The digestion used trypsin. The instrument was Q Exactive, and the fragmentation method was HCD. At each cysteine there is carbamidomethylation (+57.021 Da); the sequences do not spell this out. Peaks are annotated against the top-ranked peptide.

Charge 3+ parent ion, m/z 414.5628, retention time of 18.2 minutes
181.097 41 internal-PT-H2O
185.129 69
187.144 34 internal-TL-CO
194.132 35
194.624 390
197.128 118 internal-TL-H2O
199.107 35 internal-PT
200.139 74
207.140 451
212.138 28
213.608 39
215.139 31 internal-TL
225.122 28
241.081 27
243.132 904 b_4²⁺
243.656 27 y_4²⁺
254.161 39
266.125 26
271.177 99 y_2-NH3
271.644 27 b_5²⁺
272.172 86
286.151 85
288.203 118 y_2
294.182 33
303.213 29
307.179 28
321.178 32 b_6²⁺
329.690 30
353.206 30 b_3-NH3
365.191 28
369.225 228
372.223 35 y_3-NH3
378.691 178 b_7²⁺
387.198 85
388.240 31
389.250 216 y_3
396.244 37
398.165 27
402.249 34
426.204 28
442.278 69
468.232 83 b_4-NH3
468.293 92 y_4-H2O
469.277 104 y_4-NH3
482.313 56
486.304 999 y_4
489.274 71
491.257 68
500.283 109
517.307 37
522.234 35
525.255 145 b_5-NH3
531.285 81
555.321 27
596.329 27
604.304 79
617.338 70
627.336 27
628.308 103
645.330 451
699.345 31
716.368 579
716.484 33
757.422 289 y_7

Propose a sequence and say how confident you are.
RRGN(deam)GVDPTLR
Posterior probability: 0.99

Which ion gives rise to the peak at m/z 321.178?
The signal at m/z 321.178 corresponds to b_6²⁺, namely the first 6 residues (RRGNGV), charge 2+.

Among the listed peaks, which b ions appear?
b4, b5, b6 and b7.

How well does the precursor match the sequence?
We calculate m/z 414.5618, so the error is +2.4 ppm.

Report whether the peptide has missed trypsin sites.
2; cleavage was missed after R1 and R2.